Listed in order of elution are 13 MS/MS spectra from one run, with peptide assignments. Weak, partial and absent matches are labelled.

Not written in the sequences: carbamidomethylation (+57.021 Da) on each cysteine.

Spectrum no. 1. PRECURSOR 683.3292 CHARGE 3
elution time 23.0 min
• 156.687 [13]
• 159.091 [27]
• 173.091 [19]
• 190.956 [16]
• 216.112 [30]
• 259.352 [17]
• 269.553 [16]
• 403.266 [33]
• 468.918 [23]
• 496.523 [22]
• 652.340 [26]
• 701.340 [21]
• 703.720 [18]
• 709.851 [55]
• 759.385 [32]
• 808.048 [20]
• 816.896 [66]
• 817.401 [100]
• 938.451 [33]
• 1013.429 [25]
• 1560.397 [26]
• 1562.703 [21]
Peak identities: 403.266: y4, 652.340: y13^2, 709.851: y14^2 +D, 759.385: y15^2 +V, 816.896: y16^2 +D, 938.451: y18^2 +GW, 173.091: b2 +AT, 701.340: y14-17^2, 159.091: immonium W, 817.401: y16^2+i
Assignment: ATGWDVDSQNGTAARN(+0.98)AGKK
Confidence: 0.45
Other possibilities: ATGWDVDSQN(+0.98)GTAARNAGKK - 0.40

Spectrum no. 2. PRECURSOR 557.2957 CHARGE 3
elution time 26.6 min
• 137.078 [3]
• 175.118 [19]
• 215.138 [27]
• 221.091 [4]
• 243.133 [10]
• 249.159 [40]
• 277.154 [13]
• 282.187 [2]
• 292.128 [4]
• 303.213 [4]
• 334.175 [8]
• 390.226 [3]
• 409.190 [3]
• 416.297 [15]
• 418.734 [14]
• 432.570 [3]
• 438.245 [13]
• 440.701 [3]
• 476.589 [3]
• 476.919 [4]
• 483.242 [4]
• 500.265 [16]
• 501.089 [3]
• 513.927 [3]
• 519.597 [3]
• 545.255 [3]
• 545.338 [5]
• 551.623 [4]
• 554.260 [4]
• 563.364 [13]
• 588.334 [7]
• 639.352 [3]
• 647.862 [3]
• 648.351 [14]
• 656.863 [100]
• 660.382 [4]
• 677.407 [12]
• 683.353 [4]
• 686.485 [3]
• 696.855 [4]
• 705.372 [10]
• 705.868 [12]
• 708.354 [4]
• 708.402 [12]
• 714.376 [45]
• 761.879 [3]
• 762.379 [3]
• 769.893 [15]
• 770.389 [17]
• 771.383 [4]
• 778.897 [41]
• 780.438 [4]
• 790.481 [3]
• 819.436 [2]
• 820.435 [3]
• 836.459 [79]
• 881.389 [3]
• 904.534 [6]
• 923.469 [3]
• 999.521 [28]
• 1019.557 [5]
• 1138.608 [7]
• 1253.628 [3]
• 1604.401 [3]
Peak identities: 175.118: y1 +R, 303.213: y2 +K, 416.297: y3 +L, 563.364: y4 +F, 282.187: y4^2, 677.407: y5 +N, 904.534: y7 +NL, 1019.557: y8 +D, 588.334: y9^2 +R, 656.863: y10^2 +H, 438.245: y10^3, 714.376: y11^2 +N(+0.98), 476.589: y11^3, 778.897: y12^2 +E, 519.597: y12^3, 243.133: b2 +IE, 440.701: b7^2, 554.260: b9^2 +LN, 660.382: y5-17, 647.862: y10-18^2, 648.351: y10-17^2, 705.372: y11-18^2, 705.868: y11-17^2, 769.893: y12-18^2, 770.389: y12-17^2, 545.255: b9-18^2, 215.138: a2, 551.623: prec-17^3, 409.190: internal N(+0.98)HR, 476.919: y11^3+i
Assignment: IEN(+0.98)HRDNLNFLKR
Confidence: 0.99
PTMs: deamidation on N3 | Molecular formula: C72H116N24O22 | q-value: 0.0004

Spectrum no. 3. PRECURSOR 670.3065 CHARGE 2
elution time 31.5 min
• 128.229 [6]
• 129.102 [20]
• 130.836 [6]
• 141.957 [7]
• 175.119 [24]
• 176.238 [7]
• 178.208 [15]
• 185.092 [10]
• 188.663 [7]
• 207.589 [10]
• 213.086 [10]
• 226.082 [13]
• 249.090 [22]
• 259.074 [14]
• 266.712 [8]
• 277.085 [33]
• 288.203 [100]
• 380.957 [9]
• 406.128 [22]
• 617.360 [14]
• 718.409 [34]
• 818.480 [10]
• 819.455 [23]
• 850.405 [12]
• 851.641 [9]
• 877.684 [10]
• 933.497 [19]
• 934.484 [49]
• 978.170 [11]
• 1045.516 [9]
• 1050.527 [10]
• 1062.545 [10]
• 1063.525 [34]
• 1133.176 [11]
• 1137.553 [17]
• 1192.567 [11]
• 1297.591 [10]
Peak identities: 175.119: y1 +R, 288.203: y2 +I, 617.360: y5 +TLD, 718.409: y6 +T, 819.455: y7 +T, 934.484: y8 +N(+0.98), 1063.525: y9 +E, 1192.567: y10 +E, 277.085: b2 +M(+15.99)E, 406.128: b3 +E, 1045.516: y9-18, 213.086: b2-64, 259.074: b2-18, 249.090: a2
Assignment: M(+15.99)EEN(+0.98)TTTLDIR
Confidence: 0.98
PTMs: oxidation on M1 and deamidation on N4 | Molecular formula: C53H90N14O24S | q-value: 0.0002

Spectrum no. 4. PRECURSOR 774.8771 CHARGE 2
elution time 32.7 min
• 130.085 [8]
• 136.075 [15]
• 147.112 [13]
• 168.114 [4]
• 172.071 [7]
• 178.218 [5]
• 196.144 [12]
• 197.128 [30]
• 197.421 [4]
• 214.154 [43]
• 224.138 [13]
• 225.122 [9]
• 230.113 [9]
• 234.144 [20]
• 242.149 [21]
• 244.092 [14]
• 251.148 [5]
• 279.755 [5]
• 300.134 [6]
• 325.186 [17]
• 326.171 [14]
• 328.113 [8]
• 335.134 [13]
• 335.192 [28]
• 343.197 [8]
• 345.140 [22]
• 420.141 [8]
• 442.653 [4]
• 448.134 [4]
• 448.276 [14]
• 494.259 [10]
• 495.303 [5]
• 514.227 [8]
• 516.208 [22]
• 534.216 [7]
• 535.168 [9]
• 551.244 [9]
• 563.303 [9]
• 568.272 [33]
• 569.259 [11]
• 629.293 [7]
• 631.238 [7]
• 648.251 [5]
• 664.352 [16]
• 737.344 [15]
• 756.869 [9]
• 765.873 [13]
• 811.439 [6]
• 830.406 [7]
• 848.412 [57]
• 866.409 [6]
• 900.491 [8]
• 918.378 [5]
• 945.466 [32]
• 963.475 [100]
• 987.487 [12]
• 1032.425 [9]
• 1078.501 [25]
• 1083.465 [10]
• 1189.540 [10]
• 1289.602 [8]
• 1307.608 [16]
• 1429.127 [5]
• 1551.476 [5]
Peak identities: 147.112: y1 +K, 234.144: y2 +S, 335.192: y3 +T, 448.276: y4 +I, 563.303: y5 +D, 664.352: y6 +T, 963.475: y8 +PW(+15.99), 1078.501: y9 +D, 1307.608: y11 +TQ, 242.149: b2 +QL, 343.197: b3 +T, 130.085: y1-17, 848.412: y7-18, 945.466: y8-18, 1189.540: y10-17, 1289.602: y11-18, 224.138: b2-18, 225.122: b2-17, 325.186: b3-18, 326.171: b3-17, 568.272: b5-18, 569.259: b5-17, 1083.465: b9-18, 214.154: a2, 765.873: prec-18^2, 230.113: internal TQ, 244.092: internal QD, 300.134: internal PW(+15.99), 345.140: internal TQD, 516.208: internal DPW(+15.99)T, 629.293: internal PW(+15.99)TDI
Assignment: QLTQDPW(+15.99)TDITSK
Confidence: 0.75

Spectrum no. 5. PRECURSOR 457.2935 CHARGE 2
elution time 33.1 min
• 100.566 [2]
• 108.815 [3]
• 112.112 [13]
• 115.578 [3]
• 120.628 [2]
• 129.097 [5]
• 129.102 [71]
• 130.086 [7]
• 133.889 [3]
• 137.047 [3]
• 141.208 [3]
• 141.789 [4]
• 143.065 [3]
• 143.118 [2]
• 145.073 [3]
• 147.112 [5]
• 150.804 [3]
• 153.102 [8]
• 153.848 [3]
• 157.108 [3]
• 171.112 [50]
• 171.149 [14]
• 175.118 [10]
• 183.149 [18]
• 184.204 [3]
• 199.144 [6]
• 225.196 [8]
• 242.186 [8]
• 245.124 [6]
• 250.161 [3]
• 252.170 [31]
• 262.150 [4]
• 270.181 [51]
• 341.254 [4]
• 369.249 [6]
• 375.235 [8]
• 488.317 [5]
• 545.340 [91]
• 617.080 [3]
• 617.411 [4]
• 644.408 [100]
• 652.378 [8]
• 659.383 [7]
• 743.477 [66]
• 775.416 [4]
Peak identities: 175.118: y1 +R, 262.150: y2 +S, 375.235: y3 +I, 488.317: y4 +I, 545.340: y5 +G, 644.408: y6 +V, 743.477: y7 +V, 171.112: b1 +(+42.01)-K, 270.181: b2 +V, 369.249: b3 +V, 157.108: y1-18, 245.124: y2-17, 252.170: b2-18, 143.118: a1, 242.186: a2, 341.254: a3, 171.149: internal VV-28, 199.144: internal VV
Assignment: (+42.01)-KVVGIISR
Confidence: 0.90
PTMs: acetylation on the N-terminus | Molecular formula: C41H76N12O11 | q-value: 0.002

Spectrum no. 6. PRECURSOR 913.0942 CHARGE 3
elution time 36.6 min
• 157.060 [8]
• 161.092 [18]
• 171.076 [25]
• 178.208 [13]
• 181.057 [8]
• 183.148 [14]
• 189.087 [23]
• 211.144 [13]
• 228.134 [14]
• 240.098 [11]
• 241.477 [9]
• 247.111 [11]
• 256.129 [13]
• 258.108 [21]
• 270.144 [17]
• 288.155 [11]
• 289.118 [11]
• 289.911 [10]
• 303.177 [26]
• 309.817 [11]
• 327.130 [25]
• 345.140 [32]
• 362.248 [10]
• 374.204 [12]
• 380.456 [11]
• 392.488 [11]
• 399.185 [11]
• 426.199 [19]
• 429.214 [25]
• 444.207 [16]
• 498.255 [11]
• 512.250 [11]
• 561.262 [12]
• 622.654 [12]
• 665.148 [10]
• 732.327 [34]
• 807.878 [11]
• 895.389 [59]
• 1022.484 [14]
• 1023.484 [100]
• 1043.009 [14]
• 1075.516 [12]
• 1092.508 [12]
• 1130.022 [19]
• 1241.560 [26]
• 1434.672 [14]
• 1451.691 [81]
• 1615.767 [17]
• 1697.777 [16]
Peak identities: 303.177: y2 +QR, 561.262: y4 +EE, 732.327: y6 +GN, 895.389: y7 +Y, 1023.484: y8 +K, 512.250: y8^2, 1241.560: y9 +W(+31.99), 1451.691: y11 +PI, 807.878: y12^2 +Y, 189.087: b2 +ST, 1434.672: y11-17, 1022.484: y16-17^2, 1130.022: y18-17^2, 171.076: b2-18, 258.108: b3-18, 345.140: b4-18, 444.207: b5-18, 1697.777: b15-17, 161.092: a2, 183.148: internal PI-28, 211.144: internal PI, 228.134: internal VQ, 247.111: internal VM(+15.99), 270.144: internal SSL-18, 288.155: internal SSL, 374.204: internal YPI, 429.214: internal PIW(+31.99)
Assignment: STSSVQSSLVM(+15.99)YPIW(+31.99)KYGNEEQR
Confidence: 0.40

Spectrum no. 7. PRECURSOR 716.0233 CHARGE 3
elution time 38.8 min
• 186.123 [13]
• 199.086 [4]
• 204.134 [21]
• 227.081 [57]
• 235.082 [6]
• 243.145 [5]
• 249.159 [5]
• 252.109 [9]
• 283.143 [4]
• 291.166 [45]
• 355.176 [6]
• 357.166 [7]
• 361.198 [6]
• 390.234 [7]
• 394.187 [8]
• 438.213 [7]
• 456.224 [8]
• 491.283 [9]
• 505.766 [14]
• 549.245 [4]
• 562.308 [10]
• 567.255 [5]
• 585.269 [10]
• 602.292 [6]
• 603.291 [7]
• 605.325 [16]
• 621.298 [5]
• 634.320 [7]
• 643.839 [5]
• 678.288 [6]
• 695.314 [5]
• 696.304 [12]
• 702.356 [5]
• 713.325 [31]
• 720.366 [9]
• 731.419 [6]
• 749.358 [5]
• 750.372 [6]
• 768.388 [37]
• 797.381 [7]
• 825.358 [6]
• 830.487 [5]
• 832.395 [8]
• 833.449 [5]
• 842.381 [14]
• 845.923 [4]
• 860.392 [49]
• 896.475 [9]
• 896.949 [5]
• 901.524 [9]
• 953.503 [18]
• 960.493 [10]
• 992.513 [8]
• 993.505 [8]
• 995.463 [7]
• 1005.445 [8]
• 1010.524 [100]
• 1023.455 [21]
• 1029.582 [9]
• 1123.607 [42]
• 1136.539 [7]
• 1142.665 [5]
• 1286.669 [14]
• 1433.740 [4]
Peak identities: no assignments
Assignment: no confident match

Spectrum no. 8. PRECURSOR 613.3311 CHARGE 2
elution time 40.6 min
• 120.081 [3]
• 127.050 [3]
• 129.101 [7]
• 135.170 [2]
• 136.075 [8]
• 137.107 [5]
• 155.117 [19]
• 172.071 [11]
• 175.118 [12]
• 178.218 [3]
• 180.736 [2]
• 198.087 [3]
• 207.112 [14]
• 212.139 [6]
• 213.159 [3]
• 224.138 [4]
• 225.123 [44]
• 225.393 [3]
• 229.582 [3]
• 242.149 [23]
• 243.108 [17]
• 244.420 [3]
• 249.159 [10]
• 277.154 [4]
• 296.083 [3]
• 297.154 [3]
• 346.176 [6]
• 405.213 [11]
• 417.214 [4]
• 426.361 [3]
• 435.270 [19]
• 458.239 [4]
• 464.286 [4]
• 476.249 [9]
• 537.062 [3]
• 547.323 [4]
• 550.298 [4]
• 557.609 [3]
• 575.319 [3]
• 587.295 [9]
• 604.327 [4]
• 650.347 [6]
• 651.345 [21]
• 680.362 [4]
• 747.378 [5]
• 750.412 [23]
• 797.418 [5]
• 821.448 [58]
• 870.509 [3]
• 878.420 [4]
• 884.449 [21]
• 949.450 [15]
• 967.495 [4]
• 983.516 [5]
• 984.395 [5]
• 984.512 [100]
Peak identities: 175.118: y1 +R, 435.270: y3 +LF, 550.298: y4 +D, 651.345: y5 +T, 750.412: y6 +V, 821.448: y7 +A, 984.512: y8 +Y, 242.149: b2 +(+26.02)-SK, 405.213: b3 +Y, 476.249: b4 +A, 575.319: b5 +V, 224.138: b2-18, 225.123: b2-17, 458.239: b4-18, 547.323: a5, 604.327: prec-18^2, 120.081: immonium F, 136.075: immonium Y
Assignment: (+26.02)-SKYAVTDLFR
Confidence: 0.75

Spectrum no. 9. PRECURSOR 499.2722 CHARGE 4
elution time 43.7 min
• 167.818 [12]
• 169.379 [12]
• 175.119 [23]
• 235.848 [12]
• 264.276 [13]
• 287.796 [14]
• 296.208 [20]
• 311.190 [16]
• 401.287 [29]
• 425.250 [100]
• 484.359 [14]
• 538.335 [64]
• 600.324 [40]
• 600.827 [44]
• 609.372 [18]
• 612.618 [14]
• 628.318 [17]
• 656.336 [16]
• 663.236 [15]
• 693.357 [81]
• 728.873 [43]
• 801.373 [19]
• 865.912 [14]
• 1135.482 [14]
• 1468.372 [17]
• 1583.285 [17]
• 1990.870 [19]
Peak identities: 175.119: y1 +R, 401.287: y3 +LI, 600.324: y9^2, 693.357: y11^2 +GE, 728.873: y12^2 +A, 296.208: b2 +(+26.02)-RL, 425.250: b3 +E, 538.335: b4 +L, 609.372: b5 +A, 656.336: y10-17^2, 600.827: y9^2+i
Assignment: (+26.02)-RLELAGEGHRWFDLIR
Confidence: 0.35

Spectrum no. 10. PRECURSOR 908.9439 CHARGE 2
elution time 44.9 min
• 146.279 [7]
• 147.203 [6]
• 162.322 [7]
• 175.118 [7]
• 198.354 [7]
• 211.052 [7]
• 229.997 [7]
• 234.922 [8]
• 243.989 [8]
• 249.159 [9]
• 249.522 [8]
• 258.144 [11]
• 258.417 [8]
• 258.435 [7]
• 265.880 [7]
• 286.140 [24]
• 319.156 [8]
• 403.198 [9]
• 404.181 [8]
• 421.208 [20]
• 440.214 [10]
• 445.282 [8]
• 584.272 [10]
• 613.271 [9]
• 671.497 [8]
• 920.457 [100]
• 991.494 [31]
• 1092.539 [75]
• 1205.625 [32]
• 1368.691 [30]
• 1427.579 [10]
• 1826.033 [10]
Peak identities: 175.118: y1 +R, 920.457: y8, 991.494: y9 +A, 1092.539: y10 +T, 1205.625: y11 +I, 1368.691: y12 +Y, 286.140: b3 +N(+0.98)GL, 258.144: a3, 440.214: internal LYY
Assignment: N(+0.98)GLYYITAPQSGYVNR
Confidence: 0.90
PTMs: deamidation on N1 | Molecular formula: C82H121N21O26

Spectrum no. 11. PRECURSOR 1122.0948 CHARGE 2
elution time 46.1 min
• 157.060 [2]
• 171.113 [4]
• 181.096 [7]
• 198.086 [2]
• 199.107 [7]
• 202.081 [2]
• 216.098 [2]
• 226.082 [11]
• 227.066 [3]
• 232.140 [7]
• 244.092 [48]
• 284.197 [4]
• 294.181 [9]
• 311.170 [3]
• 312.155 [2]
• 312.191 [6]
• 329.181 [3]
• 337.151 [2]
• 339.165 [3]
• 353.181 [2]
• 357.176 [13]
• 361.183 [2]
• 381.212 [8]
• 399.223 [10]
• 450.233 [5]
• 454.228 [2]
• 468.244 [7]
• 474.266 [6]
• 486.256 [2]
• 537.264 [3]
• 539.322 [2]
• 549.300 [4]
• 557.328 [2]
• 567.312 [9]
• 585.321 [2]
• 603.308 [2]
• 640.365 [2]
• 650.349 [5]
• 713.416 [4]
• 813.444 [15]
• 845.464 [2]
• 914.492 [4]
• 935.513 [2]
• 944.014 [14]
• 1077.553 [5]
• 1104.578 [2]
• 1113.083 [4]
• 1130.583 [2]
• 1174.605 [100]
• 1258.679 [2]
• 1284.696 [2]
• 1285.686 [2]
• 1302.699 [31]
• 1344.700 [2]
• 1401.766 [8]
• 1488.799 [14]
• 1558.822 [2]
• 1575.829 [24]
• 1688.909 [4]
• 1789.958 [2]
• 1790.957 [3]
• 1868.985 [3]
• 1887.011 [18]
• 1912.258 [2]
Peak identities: 232.140: y2 +GR, 361.183: y3 +E, 474.266: y4 +L, 603.308: y5 +E, 813.444: y7 +PL, 914.492: y8 +T, 1077.553: y9 +Y, 1174.605: y10 +P, 1302.699: y11 +K, 1401.766: y12 +V, 1488.799: y13 +S, 1575.829: y14 +S, 1688.909: y15 +I, 1789.958: y16 +T, 1887.011: y17 +P, 944.014: y17^2, 244.092: b2 +(+42.01)-SN, 357.176: b3 +I, 454.228: b4 +P, 1284.696: y11-18, 1285.686: y11-17, 1558.822: y14-17, 1868.985: y17-18, 226.082: b2-18, 227.066: b2-17, 339.165: b3-18, 537.264: b5-18, 650.349: b6-18, 216.098: a2, 329.181: a3, 1113.083: prec-18^2, 171.113: internal PT-28, 181.096: internal PT-18, 199.107: internal PT, 294.181: internal IPT-18, 312.191: internal IPT, 399.223: internal PTIS, 486.256: internal PTISS, 585.321: internal PTISSV, 1790.957: y16+i
Assignment: (+42.01)-SNIPTISSVKPYTPLELEGR
Confidence: 0.85
PTMs: acetylation on the N-terminus | Molecular formula: C100H163N25O33 | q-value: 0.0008

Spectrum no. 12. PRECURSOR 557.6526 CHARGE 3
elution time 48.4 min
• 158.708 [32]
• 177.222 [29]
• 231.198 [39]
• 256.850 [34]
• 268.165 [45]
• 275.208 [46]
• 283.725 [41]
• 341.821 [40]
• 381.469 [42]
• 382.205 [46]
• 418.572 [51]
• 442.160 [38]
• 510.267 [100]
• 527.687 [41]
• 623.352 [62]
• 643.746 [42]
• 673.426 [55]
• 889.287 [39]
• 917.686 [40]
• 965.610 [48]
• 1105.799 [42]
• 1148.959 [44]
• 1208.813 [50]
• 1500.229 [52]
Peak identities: 275.208: y2 +KK, 673.426: y6, 268.165: b2 +(+26.02)-IQ, 382.205: b3 +N, 510.267: b4 +Q, 623.352: b5 +L
Assignment: (+26.02)-IQNQLFDLGIIDKK
Confidence: 0.40

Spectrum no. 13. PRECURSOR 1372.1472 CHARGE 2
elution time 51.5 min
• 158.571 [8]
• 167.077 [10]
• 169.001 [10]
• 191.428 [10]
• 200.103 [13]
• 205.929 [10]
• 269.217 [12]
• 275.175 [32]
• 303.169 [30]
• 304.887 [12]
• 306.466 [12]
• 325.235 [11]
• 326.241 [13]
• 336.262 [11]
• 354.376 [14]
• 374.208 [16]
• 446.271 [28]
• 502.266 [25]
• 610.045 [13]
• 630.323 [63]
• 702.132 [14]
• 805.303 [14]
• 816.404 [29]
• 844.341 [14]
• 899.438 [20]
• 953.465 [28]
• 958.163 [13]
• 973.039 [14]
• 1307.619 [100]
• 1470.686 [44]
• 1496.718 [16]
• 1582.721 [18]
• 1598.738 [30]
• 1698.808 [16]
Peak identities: 446.271: y4, 953.465: y8, 1307.619: y11 +PQE, 1470.686: y12 +Y, 1598.738: y13 +Q, 303.169: b2 +(+26.02)-LY, 374.208: b3 +A, 502.266: b4 +Q, 630.323: b5 +Q, 816.404: b6 +W, 899.438: b7-18, 275.175: a2, 200.103: internal AQ
Assignment: (+26.02)-LYAQQWTEVQYPQETQYDLTGR
Confidence: 0.40

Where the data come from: The sample material stems from Flavobacterium johnsoniae UW101. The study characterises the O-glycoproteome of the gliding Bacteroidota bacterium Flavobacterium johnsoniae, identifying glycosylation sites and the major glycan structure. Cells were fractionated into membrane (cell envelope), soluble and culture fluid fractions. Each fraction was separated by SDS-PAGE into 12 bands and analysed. The sample: strain: UW101; extract: SDS-PAGE gel bands, trypsin digest. The proteins had been digested by trypsin. Acquired on Orbitrap Fusion Lumos.